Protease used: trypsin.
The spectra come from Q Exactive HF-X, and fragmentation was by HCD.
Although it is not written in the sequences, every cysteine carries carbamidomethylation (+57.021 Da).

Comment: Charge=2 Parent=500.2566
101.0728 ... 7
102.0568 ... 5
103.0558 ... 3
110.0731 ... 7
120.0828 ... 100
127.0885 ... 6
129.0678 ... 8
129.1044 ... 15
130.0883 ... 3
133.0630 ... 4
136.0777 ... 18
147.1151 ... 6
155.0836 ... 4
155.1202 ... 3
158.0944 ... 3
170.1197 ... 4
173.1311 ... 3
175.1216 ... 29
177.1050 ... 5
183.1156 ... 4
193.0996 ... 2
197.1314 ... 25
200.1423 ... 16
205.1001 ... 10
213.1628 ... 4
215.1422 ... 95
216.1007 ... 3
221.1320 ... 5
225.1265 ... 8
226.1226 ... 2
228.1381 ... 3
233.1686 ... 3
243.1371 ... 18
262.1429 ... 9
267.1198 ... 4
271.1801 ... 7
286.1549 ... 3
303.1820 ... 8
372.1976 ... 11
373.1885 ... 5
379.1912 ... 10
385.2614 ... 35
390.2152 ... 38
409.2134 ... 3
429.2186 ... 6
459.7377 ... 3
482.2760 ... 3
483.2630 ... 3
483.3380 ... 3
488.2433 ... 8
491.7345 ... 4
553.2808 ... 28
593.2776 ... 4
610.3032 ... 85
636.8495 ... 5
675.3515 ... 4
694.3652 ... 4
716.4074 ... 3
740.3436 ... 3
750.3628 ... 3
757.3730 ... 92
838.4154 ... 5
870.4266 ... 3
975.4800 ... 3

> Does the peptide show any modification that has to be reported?
No, there is none to report.

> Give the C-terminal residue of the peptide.
Arginine (R)

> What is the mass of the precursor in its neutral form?
It comes to 998.499 Da, via (m/z − 1.00728) × 2.

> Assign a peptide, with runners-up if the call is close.
#1 EIFGYSQR | 99%

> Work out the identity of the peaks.
y1 175.1216
y2 303.1820
y3 390.2152
y4 553.2808
y5 610.3032
y6 757.3730
y6^2 379.1912
b2 243.1371
y1-17 158.0944
y2-17 286.1549
y3-17 373.1885
y5-17 593.2776
y6-17 740.3436
b2-18 225.1265
b3-18 372.1976
b4-18 429.2186
a1 102.0568
a2 215.1422
int. FG-28 177.1050
int. FG 205.1001
int. SQ 216.1007
imm Q 101.0728
imm F 120.0828
imm Y 136.0777

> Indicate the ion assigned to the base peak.
For m/z 120.0828, the assignment is imm F: the immonium ion of phenylalanine.